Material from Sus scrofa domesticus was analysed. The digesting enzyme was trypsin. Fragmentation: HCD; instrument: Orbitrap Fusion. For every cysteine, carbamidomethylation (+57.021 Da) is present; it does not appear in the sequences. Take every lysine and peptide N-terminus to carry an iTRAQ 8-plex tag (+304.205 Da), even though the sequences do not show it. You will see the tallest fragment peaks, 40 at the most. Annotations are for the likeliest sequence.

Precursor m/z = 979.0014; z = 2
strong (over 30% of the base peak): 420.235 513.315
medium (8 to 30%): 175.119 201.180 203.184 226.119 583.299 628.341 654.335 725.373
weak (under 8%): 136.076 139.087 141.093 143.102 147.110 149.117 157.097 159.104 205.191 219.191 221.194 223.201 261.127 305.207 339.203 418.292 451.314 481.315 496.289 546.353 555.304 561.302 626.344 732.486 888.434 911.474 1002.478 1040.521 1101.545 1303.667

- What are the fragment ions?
  m/z 175.119: y1+
m/z 513.315: y4+
m/z 628.341: y5+
m/z 1303.667: y11+
m/z 420.235: b1+
m/z 583.299: b2+
m/z 654.335: b3+
m/z 725.373: b4+
m/z 888.434: b5+
m/z 1002.478: b6+
m/z 1101.545: b7+
m/z 496.289: y4-NH3+
m/z 555.304: a2+
m/z 626.344: a3+
m/z 226.119: internal PQ
m/z 339.203: internal PQL
m/z 136.076: immonium Y

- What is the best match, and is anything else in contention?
  - DYAAYNVLDDPQLR, probability 99%